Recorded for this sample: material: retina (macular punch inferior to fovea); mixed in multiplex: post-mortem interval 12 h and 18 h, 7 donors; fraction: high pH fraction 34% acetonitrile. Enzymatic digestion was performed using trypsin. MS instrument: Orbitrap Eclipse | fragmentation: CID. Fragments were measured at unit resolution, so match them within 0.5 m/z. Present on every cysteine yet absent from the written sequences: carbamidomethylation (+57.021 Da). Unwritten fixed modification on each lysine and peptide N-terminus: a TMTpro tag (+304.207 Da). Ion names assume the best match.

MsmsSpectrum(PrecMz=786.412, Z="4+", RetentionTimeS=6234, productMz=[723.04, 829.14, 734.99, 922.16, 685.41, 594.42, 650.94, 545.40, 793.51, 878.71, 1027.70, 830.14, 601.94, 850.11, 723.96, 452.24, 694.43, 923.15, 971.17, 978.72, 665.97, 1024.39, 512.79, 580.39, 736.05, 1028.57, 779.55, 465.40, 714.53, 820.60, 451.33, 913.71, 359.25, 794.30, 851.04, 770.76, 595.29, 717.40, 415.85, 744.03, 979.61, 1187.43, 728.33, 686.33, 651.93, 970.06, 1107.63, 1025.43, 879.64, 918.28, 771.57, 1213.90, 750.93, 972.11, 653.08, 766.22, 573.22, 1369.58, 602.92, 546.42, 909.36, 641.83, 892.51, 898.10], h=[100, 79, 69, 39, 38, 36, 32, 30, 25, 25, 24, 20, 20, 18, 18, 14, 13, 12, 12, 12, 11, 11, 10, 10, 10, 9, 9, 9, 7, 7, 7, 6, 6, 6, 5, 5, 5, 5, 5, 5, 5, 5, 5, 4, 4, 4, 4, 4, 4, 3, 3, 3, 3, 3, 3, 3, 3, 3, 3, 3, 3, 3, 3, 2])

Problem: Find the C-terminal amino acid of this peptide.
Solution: Lysine, K.

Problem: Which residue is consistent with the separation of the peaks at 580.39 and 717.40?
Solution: Observed difference: 137.01. Matching residue: histidine (H). Residue mass: 137.06.

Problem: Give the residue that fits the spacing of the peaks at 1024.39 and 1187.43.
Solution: The residue matching the gap of 163.04 is tyrosine (Y), residue mass 163.06.

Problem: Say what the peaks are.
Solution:
359.25  y3++
415.85  y4++
451.33  y1
452.24  b1
465.40  y5++
512.79  b6++
545.40  y6++
580.39  y2
594.42  b7++
601.94  y7++
650.94  b8++
665.97  y8++
694.43  b9++
717.40  y3
723.04  y9++
734.99  b10-H2O++
744.03  b10++
779.55  y10++
793.51  b11++
829.14  y11++
850.11  b12++
878.71  y12++
909.36  b5
922.16  y13++
971.17  b14++
978.72  y14++
1024.39  b6
1025.43  b6 isotope
1027.70  b15++
1107.63  b16++
1187.43  b7
1369.58  b9-H2O

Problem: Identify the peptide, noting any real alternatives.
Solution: M[+15.9949]PCAEDYLSVVLNQLCVLHEK, 99%

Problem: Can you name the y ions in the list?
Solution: y1, y2, y3, y4, y5, y6, y7, y8, y9, y10, y11, y12, y13 and y14.

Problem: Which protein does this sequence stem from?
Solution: Albumin (ALB, P02768), residues 470 to 490.

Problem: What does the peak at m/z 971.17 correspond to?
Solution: The signal at m/z 971.17 corresponds to b14++, namely the first 14 residues (MPCAEDYLSVVLNQ), charge 2+.